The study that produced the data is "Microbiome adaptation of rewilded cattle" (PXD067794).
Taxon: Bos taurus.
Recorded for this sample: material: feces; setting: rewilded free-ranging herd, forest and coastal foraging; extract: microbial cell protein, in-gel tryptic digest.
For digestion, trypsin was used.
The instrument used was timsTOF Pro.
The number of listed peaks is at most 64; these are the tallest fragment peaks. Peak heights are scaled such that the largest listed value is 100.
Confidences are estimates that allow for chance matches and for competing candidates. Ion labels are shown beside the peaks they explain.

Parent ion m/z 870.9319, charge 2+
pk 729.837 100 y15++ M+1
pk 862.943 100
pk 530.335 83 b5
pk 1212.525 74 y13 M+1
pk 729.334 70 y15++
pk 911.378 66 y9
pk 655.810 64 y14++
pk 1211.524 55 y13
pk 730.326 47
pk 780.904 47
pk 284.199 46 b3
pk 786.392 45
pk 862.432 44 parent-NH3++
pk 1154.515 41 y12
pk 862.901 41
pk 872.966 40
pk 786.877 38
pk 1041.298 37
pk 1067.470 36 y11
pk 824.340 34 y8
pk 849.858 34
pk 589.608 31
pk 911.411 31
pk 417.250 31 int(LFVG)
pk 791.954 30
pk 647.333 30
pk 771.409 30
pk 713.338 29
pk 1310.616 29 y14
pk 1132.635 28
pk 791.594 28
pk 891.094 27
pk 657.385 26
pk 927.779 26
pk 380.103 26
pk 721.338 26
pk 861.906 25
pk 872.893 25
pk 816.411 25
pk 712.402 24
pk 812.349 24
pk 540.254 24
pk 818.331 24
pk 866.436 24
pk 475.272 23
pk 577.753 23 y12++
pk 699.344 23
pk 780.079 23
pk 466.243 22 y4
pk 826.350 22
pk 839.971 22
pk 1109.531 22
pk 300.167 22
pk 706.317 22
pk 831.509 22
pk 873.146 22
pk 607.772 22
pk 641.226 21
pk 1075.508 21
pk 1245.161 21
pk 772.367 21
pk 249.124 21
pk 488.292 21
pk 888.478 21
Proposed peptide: GILFVGSGVSGGEDGARY
Assignment confidence: 0.90
PTMs: none | Chemical formula: C76H117N21O26 | Calculated mass: 1739.8479 Da | Error: +0.8 ppm | Cleavage: one end was not made by the enzyme